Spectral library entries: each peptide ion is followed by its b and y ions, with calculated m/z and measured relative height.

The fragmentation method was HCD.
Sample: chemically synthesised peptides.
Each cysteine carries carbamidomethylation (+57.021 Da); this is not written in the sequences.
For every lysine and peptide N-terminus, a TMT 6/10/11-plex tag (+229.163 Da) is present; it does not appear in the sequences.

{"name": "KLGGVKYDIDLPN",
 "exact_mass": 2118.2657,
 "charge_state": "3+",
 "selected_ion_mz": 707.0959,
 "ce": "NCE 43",
 "mz_array": [133.061, 230.114, 294.218, 343.198, 350.760, 379.270, 407.781, 457.315, 587.428, 635.944, 700.512, 717.476, 757.534, 774.990, 814.555, 831.531, 889.045, 913.624],
 "intensity_array": [12, 100, 7, 3, 4, 3, 5, 4, 15, 7, 4, 3, 4, 35, 5, 3, 28, 5],
 "assignment": ["y1+", "y2+", "b1++", "y3+", "b2++", "b3++", "b4++", "b5++", "b1+", "b6++", "b2+", "b7++", "b3+", "b8++", "b4+", "b9++", "b10++", "b5+"]}

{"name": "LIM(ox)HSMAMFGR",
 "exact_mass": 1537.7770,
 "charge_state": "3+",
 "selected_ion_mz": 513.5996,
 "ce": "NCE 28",
 "mz_array": [175.119, 232.140, 343.254, 370.720, 379.209, 414.236, 456.338, 468.713, 479.756, 510.249, 515.275, 542.230, 580.795, 581.286, 603.374, 712.327, 740.433, 799.359, 936.418],
 "intensity_array": [17, 7, 23, 57, 24, 74, 100, 17, 11, 35, 20, 6, 12, 76, 54, 81, 5, 76, 7],
 "assignment": ["y1+", "y2+", "b1+", "b4++", "y3+", "b5++", "b2+", "y8++", "b6++", "y4+", "b7++", "y9++", "b8++", "y5+", "b3+", "y6+", "b4+", "y7+", "y8+"]}

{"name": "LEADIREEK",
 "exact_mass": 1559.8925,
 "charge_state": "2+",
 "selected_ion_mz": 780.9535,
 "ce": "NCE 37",
 "mz_array": [343.254, 376.276, 395.735, 452.277, 464.277, 472.297, 505.318, 509.790, 543.334, 545.309, 593.319, 609.830, 634.361, 658.361, 771.445, 790.462, 903.546, 927.546, 1018.573, 1056.589, 1089.610, 1185.631, 1218.653],
 "intensity_array": [26, 25, 4, 100, 2, 26, 12, 5, 10, 21, 7, 3, 18, 97, 11, 5, 98, 5, 3, 4, 10, 8, 14],
 "assignment": ["b1+", "y1+", "y4++", "y5++", "b6++", "b2+", "y2+", "y6++", "b3+", "y7++", "b8++", "y8++", "y3+", "b4+", "b5+", "y4+", "y5+", "b6+", "y6+", "b7+", "y7+", "b8+", "y8+"]}

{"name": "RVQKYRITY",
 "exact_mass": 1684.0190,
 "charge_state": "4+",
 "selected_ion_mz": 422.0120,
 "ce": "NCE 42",
 "mz_array": [182.081, 193.639, 243.174, 283.129, 307.203, 324.224, 378.578, 386.271, 430.612, 468.306, 485.340, 485.832, 536.821, 552.314, 567.363, 613.398, 650.385, 715.377, 1072.635],
 "intensity_array": [100, 45, 5, 34, 11, 32, 52, 21, 20, 71, 52, 9, 36, 48, 77, 38, 21, 41, 9],
 "assignment": ["y1+", "b1++", "b2++", "y2+", "b3++", "b4+++", "b5+++", "b1+", "b6+++", "b7+++", "b2+", "b4++", "y6++", "y4+", "b5++", "b3+", "y8++", "y5+", "y6+"]}

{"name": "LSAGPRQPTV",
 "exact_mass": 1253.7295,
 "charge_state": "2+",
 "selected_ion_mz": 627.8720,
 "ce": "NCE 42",
 "mz_array": [118.086, 219.134, 316.187, 343.254, 406.253, 430.286, 444.245, 470.282, 501.323, 518.809, 558.345, 569.333, 600.346, 697.399, 754.421, 811.499, 825.458, 912.490, 939.557],
 "intensity_array": [2, 32, 41, 55, 100, 45, 5, 22, 47, 4, 98, 13, 2, 8, 20, 17, 13, 42, 2],
 "assignment": ["y1+", "y2+", "y3+", "b1+", "b6++", "b2+", "y4+", "b7++", "b3+", "b8++", "b4+", "b9++", "y5+", "y6+", "y7+", "b6+", "y8+", "y9+", "b7+"]}

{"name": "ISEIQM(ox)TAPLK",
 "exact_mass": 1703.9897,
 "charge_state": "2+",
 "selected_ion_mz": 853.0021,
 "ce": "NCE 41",
 "mz_array": [343.254, 376.276, 430.286, 489.360, 559.329, 586.413, 657.450, 672.413, 758.497, 800.472, 947.507, 1048.555],
 "intensity_array": [44, 67, 39, 10, 100, 97, 47, 42, 11, 36, 2, 1],
 "assignment": ["b1+", "y1+", "b2+", "y2+", "b3+", "y3+", "y4+", "b4+", "y5+", "b5+", "b6+", "b7+"]}

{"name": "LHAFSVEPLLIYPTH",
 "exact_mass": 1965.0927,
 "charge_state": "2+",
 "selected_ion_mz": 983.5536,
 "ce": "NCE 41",
 "mz_array": [156.077, 257.124, 343.254, 354.177, 480.313, 507.285, 517.241, 551.350, 555.811, 612.353, 698.419, 785.451, 884.519, 1013.562, 1110.615, 1223.699, 1336.783],
 "intensity_array": [100, 26, 25, 30, 34, 23, 8, 36, 27, 3, 28, 31, 16, 36, 4, 6, 3],
 "assignment": ["y1+", "y2+", "b1+", "y3+", "b2+", "b7++", "y4+", "b3+", "b8++", "b9++", "b4+", "b5+", "b6+", "b7+", "b8+", "b9+", "b10+"]}

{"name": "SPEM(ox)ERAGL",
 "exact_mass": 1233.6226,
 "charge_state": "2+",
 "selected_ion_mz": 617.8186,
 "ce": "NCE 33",
 "mz_array": [317.202, 416.262, 488.242, 543.298, 918.435],
 "intensity_array": [100, 33, 33, 83, 50],
 "assignment": ["b1+", "y4+", "b6++", "b3+", "y8+"]}

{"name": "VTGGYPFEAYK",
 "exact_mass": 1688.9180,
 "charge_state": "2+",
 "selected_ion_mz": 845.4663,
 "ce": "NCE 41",
 "mz_array": [329.239, 376.276, 430.286, 487.308, 539.339, 544.329, 610.376, 707.393, 739.419, 804.445, 886.487, 951.514, 983.540, 1080.556, 1146.603, 1151.593, 1203.625, 1260.646, 1361.694],
 "intensity_array": [90, 88, 32, 35, 53, 100, 48, 75, 20, 5, 10, 11, 54, 19, 3, 6, 4, 5, 4],
 "assignment": ["b1+", "y1+", "b2+", "b3+", "y2+", "b4+", "y3+", "b5+", "y4+", "b6+", "y5+", "b7+", "y6+", "b8+", "y7+", "b9+", "y8+", "y9+", "y10+"]}

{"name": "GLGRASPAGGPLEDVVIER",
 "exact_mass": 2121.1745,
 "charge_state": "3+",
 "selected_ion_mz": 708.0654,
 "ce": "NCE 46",
 "mz_array": [175.119, 287.192, 304.162, 307.203, 342.721, 386.237, 400.276, 417.246, 457.297, 470.282, 498.793, 516.314, 527.304, 535.298, 575.830, 613.398, 615.382, 632.372, 684.435, 696.893, 730.409, 754.407, 771.467, 803.941, 853.475, 859.452, 972.536, 996.579, 1053.600, 1069.589, 1126.610, 1183.632, 1254.669, 1351.722, 1438.754, 1507.807],
 "intensity_array": [92, 14, 12, 16, 2, 4, 18, 16, 12, 5, 10, 12, 58, 1, 17, 2, 54, 18, 1, 14, 18, 100, 2, 4, 1, 14, 6, 2, 6, 7, 3, 8, 4, 8, 2, 2],
 "assignment": ["y1+", "b1+", "y2+", "b4++", "b5++", "b6++", "b2+", "y3+", "b3+", "b8++", "b9++", "y4+", "b10++", "y9++", "b11++", "b4+", "y5+", "b12++", "b5+", "b13++", "y6+", "b14++", "b6+", "b15++", "b16++", "y7+", "y8+", "b9+", "b10+", "y9+", "y10+", "y11+", "y12+", "y13+", "y14+", "b14+"]}